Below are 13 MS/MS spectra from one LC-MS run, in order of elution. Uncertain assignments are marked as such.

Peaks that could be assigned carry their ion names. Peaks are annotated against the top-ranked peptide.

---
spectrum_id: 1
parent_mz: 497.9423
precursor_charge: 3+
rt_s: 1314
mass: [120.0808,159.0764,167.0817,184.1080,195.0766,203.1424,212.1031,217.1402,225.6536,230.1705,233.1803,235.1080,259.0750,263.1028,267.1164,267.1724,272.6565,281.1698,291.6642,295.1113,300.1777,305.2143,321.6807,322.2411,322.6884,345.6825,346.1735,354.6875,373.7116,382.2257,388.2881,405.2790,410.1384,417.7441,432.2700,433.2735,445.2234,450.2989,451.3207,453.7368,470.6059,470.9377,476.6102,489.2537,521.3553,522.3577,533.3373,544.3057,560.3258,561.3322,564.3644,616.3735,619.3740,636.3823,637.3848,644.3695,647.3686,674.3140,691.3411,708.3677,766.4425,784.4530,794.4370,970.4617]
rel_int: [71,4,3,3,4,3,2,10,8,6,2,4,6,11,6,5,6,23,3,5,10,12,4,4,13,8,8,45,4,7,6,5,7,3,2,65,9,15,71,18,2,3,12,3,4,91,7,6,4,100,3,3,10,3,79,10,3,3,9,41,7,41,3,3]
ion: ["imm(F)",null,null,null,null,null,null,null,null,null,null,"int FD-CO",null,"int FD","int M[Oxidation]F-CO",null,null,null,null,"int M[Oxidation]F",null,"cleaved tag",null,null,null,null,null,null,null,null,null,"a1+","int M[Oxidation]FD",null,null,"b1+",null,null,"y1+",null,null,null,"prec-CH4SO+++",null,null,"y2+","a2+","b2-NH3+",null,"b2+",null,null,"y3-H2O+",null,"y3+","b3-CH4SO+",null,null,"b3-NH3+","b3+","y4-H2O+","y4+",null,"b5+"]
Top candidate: [TMTpro]-QQM[Oxidation]FDAK[TMTpro]
Reliability: near certain, 99%
Alternatives: none in contention
Elemental formula: C53[13C]14H108N12[15N]4O19S | Calculated monoisotopic mass: 1490.8048 Da | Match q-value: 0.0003

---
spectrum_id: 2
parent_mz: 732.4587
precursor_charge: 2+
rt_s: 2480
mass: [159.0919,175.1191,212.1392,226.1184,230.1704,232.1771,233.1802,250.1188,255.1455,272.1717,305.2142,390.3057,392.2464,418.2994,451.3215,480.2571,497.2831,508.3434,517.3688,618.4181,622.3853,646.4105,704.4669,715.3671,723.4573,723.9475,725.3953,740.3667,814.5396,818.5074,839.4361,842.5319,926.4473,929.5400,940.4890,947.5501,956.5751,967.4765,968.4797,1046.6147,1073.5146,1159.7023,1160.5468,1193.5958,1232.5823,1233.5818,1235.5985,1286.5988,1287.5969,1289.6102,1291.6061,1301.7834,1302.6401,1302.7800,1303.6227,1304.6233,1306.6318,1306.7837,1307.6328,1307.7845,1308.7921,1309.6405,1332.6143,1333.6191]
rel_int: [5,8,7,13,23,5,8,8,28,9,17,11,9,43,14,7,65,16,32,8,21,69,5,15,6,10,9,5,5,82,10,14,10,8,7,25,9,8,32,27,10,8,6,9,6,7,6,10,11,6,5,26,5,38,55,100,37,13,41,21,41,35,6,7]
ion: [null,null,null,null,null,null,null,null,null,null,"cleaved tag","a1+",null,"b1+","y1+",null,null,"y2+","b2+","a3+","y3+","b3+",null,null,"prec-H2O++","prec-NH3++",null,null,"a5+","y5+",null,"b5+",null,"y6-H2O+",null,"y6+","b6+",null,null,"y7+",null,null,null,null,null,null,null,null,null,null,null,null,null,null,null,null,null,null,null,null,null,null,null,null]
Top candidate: [TMTpro]-LVEPVNGK[TMTpro]
Reliability: toss-up, 50%
Alternatives: [TMTpro]-IVEPVNGK[TMTpro] [toss-up, 50%]
These differ only by I and L, which have the same mass.

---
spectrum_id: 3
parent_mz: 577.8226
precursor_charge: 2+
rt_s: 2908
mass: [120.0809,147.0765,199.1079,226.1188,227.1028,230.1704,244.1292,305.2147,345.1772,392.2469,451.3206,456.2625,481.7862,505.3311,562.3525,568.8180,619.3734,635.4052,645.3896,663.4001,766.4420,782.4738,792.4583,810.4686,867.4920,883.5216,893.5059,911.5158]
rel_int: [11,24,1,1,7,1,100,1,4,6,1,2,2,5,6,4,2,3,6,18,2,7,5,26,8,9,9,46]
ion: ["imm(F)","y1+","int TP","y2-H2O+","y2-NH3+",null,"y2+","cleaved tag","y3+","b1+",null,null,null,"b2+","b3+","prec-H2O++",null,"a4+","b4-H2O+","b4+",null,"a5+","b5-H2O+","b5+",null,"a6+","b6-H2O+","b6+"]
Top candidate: [TMTpro]-SLGTFTPQ
Reliability: near certain, 99%
Alternatives: none in contention
Elemental formula: C46[13C]7H84N10[15N]2O16 | Calculated monoisotopic mass: 1153.6304 Da | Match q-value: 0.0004 | Source protein: Voltage-gated potassium channel subunit beta-1 (Kcnab1, P63143) | Residues: 49-56

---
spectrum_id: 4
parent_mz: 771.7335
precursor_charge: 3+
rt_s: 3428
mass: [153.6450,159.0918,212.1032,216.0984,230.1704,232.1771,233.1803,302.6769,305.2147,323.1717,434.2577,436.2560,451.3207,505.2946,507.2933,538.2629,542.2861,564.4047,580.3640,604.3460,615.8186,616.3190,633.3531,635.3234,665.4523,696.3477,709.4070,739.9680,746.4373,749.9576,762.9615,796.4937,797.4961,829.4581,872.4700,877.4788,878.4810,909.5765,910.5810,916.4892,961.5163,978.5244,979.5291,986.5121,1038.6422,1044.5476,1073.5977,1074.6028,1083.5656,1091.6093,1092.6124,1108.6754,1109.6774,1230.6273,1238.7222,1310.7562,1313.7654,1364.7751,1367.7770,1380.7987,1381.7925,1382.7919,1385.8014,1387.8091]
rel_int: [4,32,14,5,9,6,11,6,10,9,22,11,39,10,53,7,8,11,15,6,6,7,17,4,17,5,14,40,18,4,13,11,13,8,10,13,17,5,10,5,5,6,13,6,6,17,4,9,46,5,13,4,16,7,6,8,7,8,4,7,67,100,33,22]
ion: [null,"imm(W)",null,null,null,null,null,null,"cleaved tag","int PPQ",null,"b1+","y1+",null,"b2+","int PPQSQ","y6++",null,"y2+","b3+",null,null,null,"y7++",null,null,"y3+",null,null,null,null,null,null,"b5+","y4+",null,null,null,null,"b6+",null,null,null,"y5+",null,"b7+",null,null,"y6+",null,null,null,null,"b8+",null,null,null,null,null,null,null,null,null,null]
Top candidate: [TMTpro]-MAPPQSQWPNYEEK[TMTpro]
Reliability: near certain, 99%
Alternatives: none in contention
Elemental formula: C92[13C]14H159N21[15N]4O30S | Calculated monoisotopic mass: 2312.1756 Da | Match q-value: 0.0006 | Source protein: Afadin (Afdn, Q9QZQ1) | Residues: 1242-1255

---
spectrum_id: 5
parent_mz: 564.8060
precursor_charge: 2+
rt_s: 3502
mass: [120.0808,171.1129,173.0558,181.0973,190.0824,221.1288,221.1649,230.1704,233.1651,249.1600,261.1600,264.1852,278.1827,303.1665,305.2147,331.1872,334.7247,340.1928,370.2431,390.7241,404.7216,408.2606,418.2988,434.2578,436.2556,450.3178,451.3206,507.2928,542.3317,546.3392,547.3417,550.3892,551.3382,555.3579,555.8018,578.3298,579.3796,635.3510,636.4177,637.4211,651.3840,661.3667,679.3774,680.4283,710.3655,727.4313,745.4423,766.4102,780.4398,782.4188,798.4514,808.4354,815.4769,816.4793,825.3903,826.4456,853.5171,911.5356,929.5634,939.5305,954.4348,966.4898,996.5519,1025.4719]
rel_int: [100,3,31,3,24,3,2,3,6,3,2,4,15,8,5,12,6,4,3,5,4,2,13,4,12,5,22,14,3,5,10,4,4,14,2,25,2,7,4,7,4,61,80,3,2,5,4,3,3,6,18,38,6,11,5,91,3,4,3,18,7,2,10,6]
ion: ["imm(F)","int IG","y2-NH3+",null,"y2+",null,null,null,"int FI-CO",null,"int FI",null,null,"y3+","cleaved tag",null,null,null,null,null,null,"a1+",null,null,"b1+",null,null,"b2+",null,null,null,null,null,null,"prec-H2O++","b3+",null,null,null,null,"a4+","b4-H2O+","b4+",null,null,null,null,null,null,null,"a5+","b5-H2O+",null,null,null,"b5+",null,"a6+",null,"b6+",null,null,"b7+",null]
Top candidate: [TMTpro]-MAATFIGN
Reliability: very likely, 85%
Alternatives: [TMTpro]-MAATFLGN [long shot, 10%]
These differ only by I and L, which have the same mass.
Elemental formula: C44[13C]7H82N10[15N]2O14S | Calculated monoisotopic mass: 1127.5970 Da | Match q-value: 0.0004

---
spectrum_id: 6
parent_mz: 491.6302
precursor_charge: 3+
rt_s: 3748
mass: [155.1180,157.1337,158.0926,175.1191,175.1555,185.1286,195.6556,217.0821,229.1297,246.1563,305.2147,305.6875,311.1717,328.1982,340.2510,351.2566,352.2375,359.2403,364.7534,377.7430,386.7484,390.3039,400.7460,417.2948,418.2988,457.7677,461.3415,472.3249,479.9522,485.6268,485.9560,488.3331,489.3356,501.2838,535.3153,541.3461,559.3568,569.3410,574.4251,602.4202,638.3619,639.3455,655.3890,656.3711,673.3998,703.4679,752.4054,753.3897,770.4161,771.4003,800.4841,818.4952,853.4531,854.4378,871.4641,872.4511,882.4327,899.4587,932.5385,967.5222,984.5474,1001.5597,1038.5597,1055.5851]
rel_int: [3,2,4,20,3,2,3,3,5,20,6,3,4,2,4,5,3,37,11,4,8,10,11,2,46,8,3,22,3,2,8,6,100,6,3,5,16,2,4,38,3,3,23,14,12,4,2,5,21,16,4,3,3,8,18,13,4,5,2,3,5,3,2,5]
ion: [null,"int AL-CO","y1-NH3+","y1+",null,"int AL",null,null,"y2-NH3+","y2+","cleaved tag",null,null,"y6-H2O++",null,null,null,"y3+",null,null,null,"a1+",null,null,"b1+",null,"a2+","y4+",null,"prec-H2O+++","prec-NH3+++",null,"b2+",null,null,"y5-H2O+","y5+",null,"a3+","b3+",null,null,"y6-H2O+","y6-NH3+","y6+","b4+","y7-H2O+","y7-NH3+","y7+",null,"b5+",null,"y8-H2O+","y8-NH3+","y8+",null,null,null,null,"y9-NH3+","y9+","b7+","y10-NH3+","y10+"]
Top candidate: [TMTpro]-IALTD[Dehydrated]NSLIAR
Reliability: likely, 80%
Alternatives: [TMTpro]-IALTDNS[Dehydrated]LIAR [long shot, 5%]
The doubt is over which residue is modified.
Source protein: Large ribosomal subunit protein uL30 (Rpl7, P14148) | Residues: 189-199

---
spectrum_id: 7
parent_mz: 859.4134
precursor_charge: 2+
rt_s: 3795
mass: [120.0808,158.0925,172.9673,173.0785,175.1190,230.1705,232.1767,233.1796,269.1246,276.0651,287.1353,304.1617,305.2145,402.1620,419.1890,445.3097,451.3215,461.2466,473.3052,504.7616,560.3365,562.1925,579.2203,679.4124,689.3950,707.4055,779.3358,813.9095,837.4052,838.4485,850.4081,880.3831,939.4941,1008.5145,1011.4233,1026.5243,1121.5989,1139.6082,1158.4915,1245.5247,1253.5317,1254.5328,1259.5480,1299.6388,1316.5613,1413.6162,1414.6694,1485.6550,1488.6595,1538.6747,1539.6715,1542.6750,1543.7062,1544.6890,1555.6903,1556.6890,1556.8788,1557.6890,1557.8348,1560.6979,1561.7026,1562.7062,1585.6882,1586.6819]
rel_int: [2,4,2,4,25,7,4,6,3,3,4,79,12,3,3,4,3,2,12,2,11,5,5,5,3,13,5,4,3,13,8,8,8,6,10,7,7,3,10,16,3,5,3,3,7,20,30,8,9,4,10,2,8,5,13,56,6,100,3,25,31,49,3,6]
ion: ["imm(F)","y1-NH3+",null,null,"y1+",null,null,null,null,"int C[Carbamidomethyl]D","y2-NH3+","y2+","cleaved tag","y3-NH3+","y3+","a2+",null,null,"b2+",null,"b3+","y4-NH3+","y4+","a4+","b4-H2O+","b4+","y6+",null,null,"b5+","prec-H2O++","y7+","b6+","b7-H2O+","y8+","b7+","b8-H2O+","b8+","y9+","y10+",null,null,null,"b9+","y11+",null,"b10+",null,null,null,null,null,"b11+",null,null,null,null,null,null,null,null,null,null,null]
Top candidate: [TMTpro]-PASFMTSIC[Carbamidomethyl]DER
Reliability: near certain, 99%
Alternatives: none in contention
Elemental formula: C66[13C]7H117N17[15N]2O24S2 | Calculated monoisotopic mass: 1716.8136 Da | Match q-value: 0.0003 | Source protein: ATP-citrate synthase (Acly, Q91V92) | Residues: 827-838

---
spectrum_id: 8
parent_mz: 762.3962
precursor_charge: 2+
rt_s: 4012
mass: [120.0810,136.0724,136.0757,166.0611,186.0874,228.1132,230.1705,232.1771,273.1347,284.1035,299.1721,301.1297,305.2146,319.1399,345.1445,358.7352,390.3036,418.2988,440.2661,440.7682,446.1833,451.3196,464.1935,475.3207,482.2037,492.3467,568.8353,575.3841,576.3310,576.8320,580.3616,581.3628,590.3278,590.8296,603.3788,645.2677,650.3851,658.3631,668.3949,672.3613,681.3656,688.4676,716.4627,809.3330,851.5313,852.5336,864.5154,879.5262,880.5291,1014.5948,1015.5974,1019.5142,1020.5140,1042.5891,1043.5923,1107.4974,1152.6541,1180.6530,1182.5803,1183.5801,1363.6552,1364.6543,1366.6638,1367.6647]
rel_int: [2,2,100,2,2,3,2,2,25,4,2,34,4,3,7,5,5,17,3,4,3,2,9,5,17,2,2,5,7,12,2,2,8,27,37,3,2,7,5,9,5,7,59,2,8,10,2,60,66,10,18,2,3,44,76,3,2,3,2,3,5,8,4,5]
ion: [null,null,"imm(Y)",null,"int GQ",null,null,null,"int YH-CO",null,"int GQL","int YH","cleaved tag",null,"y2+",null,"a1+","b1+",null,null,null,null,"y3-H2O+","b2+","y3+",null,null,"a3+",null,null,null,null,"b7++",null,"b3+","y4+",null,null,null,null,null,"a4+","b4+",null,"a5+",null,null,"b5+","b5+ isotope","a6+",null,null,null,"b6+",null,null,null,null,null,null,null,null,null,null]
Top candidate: [TMTpro]-IGQLYYHYY
Reliability: near certain, 99%
Alternatives: none in contention
Elemental formula: C69[13C]7H103N13[15N]2O18 | Calculated monoisotopic mass: 1522.7781 Da | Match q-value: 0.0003 | Source protein: Protein SCAI (Scai, Q8C8N2) | Residues: 130-138

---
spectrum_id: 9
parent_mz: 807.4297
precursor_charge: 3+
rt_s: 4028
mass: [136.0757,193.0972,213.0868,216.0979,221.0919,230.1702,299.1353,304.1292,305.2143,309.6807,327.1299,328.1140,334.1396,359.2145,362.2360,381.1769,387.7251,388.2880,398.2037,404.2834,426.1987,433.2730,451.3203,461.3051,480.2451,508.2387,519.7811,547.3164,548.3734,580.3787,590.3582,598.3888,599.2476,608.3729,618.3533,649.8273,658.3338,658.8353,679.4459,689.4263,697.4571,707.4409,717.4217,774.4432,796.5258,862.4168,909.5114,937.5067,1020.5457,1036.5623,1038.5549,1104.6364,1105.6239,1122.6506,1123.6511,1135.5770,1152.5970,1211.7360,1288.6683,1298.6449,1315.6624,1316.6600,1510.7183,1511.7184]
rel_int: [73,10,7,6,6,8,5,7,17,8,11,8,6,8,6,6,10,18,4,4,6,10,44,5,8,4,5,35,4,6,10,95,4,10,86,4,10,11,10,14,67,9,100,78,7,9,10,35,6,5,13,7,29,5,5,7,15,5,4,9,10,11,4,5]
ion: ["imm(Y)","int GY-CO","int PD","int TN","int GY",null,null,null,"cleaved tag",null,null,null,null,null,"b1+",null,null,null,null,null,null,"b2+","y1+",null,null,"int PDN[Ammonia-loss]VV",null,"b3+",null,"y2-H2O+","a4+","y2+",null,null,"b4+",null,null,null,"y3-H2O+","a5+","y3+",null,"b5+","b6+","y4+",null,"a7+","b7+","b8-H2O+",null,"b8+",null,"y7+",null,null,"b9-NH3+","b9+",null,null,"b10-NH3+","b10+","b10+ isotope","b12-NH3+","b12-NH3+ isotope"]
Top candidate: [TMTpro]-GANAVGYTNYPDN[Ammonia-loss]VVFK[TMTpro]
Reliability: likely, 65%
Alternatives: none in contention

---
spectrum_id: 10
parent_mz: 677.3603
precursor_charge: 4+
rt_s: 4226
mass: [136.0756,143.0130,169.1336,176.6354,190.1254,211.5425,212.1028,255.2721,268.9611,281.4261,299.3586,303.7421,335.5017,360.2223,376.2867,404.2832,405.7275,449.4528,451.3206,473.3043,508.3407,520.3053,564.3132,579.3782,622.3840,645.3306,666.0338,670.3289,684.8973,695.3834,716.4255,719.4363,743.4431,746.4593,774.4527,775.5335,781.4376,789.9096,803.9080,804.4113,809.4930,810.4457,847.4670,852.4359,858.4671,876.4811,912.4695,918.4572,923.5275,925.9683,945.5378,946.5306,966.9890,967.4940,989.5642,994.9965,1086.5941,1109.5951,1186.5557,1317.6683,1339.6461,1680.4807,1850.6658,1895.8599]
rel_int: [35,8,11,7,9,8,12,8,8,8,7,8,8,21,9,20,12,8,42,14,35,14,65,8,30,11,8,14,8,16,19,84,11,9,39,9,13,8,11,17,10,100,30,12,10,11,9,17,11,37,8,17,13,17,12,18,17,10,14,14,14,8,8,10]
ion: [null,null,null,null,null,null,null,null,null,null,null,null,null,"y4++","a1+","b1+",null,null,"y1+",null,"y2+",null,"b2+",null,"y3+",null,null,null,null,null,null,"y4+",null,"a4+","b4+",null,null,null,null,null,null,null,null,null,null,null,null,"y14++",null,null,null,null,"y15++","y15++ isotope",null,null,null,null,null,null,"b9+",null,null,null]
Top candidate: [TMTpro]-VC[Carbamidomethyl]PLPTTEDPGLPFHPNGK[TMTpro] plus a sodium ion in place of a proton (+21.982 Da), site not determined
Reliability: very likely, 90%
Alternatives: none in contention
Source protein: LanC-like protein 2 (Lancl2, Q9JJK2) | Residues: 50-68

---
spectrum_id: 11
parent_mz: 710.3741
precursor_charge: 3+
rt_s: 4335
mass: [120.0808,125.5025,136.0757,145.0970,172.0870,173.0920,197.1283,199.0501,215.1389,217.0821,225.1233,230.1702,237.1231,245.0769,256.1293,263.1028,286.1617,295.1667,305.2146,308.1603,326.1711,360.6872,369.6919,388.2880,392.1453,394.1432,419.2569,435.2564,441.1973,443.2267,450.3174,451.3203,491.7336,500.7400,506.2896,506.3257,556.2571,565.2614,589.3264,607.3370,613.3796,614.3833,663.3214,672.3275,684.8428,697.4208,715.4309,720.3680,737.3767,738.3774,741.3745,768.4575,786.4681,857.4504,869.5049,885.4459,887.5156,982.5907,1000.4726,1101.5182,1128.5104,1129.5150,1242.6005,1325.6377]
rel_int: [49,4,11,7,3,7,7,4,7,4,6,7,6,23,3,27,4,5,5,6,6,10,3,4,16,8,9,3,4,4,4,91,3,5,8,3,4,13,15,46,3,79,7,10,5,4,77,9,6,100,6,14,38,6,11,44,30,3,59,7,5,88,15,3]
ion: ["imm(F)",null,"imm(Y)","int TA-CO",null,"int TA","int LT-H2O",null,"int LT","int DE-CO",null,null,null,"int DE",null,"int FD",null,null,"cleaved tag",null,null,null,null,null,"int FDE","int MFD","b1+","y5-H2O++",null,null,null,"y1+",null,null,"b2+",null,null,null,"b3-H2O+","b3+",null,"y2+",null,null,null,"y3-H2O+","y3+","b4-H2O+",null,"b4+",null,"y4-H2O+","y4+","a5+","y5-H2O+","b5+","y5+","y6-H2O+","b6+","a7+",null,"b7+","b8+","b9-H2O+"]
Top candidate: [TMTpro]-NSTMFDELTATYK[TMTpro]
Reliability: near certain, 99%
Alternatives: none in contention
Elemental formula: C82[13C]14H151N17[15N]4O30S | Calculated monoisotopic mass: 2128.1008 Da | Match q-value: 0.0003 | Source protein: Serine/threonine-protein phosphatase 2A 56 kDa regulatory subunit epsilon isoform (Ppp2r5e, Q61151) | Residues: 418-430

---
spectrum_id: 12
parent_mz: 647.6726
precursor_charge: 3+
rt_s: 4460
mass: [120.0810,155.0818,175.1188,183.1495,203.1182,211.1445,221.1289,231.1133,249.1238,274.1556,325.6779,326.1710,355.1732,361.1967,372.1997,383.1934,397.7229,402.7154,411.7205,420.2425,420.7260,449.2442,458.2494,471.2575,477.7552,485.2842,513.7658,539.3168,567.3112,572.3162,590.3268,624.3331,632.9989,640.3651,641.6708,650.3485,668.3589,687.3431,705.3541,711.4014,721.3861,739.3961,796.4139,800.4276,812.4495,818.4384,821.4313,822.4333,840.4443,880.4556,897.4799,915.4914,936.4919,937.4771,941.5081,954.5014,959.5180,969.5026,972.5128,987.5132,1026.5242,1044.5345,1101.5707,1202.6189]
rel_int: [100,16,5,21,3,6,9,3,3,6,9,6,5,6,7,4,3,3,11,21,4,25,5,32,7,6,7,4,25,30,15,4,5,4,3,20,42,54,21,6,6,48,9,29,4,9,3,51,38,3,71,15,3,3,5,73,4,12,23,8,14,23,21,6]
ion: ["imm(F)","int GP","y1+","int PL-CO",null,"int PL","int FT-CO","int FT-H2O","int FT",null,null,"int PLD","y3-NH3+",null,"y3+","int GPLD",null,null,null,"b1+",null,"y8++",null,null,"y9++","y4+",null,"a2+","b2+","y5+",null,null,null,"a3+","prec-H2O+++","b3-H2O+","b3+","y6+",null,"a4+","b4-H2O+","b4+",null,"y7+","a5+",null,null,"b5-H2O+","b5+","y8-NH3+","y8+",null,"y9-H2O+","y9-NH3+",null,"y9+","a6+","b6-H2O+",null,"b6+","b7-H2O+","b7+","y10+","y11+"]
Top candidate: [TMTpro]-DFTATFGPLDSLNT[Dehydrated]R
Reliability: very likely, 90%
Alternatives: none in contention
Elemental formula: C81[13C]7H134N20[15N]2O27 | Calculated monoisotopic mass: 1939.9964 Da

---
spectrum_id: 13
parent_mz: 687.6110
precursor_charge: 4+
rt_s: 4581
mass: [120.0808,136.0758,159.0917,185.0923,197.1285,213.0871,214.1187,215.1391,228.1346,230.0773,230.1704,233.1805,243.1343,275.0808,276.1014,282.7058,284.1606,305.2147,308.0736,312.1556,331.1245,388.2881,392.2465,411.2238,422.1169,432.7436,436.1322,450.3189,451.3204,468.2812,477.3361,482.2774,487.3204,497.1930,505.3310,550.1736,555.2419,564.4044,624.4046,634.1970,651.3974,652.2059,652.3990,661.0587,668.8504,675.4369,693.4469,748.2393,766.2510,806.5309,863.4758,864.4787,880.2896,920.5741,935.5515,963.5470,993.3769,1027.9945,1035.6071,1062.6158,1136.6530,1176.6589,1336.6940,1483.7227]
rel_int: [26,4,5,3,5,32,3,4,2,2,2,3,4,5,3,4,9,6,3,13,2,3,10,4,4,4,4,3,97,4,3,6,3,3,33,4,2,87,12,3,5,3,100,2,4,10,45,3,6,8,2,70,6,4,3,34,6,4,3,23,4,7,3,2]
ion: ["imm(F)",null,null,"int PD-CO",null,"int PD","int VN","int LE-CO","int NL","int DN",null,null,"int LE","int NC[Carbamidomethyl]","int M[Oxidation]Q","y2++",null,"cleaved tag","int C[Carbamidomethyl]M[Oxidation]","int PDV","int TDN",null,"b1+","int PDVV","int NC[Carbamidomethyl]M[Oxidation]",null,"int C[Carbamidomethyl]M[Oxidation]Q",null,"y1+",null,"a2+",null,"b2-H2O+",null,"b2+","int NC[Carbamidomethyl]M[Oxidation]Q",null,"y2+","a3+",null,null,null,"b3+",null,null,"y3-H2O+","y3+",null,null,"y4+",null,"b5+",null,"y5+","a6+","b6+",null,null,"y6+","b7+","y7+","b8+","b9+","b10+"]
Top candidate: [TMTpro]-SLFPDVVNC[Carbamidomethyl]M[Oxidation]QTDNLELK[TMTpro]
Reliability: near certain, 99%
Alternatives: none in contention
Elemental formula: C107[13C]14H197N25[15N]4O38S2 | Calculated monoisotopic mass: 2746.4167 Da | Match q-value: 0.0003 | Source protein: AP-2 complex subunit beta (Ap2b1, Q9DBG3) | Residues: 49-66

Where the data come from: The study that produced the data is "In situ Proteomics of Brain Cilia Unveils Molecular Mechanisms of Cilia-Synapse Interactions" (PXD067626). Taxon: Mus musculus. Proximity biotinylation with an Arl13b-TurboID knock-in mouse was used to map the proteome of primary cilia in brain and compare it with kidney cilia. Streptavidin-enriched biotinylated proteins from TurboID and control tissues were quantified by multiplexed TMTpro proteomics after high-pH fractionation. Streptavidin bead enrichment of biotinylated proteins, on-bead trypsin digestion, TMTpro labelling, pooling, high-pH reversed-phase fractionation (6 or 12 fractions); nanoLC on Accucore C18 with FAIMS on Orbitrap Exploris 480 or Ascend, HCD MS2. Recorded for this sample: extract: streptavidin-enriched biotinylated proteins; fraction: fraction 7. Proteins were cut into peptides with trypsin. Fragmentation was carried out by HCD.